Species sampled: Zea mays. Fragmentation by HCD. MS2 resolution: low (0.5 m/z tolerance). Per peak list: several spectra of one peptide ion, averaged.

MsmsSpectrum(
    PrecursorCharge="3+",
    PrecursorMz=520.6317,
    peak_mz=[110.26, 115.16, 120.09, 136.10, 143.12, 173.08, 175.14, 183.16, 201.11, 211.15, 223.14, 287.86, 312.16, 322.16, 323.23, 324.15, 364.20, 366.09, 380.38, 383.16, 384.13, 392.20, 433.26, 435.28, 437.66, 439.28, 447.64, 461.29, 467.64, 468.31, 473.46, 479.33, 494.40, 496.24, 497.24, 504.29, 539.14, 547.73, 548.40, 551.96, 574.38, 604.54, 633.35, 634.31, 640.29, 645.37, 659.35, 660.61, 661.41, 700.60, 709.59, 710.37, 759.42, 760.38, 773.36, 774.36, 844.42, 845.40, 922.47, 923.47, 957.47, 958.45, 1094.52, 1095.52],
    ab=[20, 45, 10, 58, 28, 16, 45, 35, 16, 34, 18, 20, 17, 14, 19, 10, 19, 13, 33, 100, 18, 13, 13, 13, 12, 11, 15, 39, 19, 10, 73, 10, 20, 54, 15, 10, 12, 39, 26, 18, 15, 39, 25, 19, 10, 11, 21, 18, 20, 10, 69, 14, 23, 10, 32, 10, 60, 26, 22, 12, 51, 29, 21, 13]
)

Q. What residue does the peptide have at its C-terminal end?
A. Arginine (R).

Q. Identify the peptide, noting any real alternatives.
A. AAPLLHLANYIAHR 0.99

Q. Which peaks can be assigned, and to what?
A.
y1 175.14
y2 312.16
y3 383.16
y4 496.24
y5 659.35
y6 773.36
y7 844.42
y8 957.47
y8^2 479.33
y9 1094.52
y9^2 547.73
y10^2 604.54
y12^2 709.59
y12^3 473.46
b2 143.12
a2 115.16
Imm-Y 136.10
y3 M+1 384.13
y4 M+1 497.24
y6 M+1 774.36
y7 M+1 845.40
y8 M+1 958.45
y9 M+1 1095.52

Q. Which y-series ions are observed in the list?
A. y1, y2, y3, y4, y5, y6, y7, y8, y9, y10 and y12.

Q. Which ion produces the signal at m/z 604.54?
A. Identity of m/z 604.54: y10^2 - the last 10 residues (LHLANYIAHR), charge 2+.

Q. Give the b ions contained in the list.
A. b2.